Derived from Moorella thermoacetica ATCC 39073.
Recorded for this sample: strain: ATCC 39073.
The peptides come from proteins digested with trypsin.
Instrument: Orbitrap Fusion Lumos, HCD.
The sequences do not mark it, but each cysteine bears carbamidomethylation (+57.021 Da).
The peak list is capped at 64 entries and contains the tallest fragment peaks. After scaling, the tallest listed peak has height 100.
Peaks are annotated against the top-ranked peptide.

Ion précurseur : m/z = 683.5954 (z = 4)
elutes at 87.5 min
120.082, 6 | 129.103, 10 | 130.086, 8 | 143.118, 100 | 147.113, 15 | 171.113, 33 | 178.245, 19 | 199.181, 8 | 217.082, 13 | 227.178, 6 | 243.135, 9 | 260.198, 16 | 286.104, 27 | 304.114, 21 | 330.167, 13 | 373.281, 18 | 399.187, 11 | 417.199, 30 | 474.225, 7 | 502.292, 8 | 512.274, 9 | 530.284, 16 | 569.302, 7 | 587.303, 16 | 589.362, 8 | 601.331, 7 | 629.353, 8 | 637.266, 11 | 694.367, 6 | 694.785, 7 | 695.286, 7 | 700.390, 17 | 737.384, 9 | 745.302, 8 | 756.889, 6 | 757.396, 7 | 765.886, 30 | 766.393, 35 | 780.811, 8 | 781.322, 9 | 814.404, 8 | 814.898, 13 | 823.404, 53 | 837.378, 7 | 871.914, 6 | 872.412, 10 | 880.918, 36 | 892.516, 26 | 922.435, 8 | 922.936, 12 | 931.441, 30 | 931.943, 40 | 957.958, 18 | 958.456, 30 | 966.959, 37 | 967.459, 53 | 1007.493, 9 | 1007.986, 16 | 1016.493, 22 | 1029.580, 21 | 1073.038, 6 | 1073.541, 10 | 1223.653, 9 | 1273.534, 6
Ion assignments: y_1 +K 147.113; y_2 +L 260.198; y_3 +L 373.281; y_5 +TD 589.362; y_8 +GFV 892.516; y_9 +H 1029.580; y_11 +GH 1223.653; y_13^2+ +SY 737.384; y_14^2+ +G 765.886; y_15^2+ +D 823.404; y_16^2+ +D 880.918; y_17^2+ +T 931.441; y_18^2+ +A 966.959; y_19^2+ +V 1016.493; y_20^2+ +L 1073.038; b_2 +AV 171.113; b_5 +SSE 474.225; b_6 +L 587.303; b_7 +L 700.390; y_1-18 129.103; y_1-17 130.086; y_14-18^2+ 756.889; y_15-18^2+ 814.404; y_15-17^2+ 814.898; y_16-18^2+ 871.914; y_16-17^2+ 872.412; y_17-18^2+ 922.435; y_17-17^2+ 922.936; y_18-18^2+ 957.958; y_19-18^2+ 1007.493; y_19-17^2+ 1007.986; a_2 143.118; int. LL-28 199.181; int. SE 217.082; int. LL 227.178; int. EL 243.135; int. SSE-18 286.104; int. SSE 304.114; int. SEL 330.167; int. SSEL 417.199; imm. F 120.082; y_14-18^2+ isotope 757.396; y_14^2+ isotope 766.393; y_17^2+ isotope 931.943; y_18-18^2+ isotope 958.456; y_18^2+ isotope 967.459; y_20^2+ isotope 1073.541
Match: AVSSELLVATDDGSYGHHGFVTDLLK [99%]
Modifications: none
Precursor error: +0.9 ppm
Share of listed intensity explained: 86%
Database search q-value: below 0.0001
Measured neutral mass: 2730.352 Da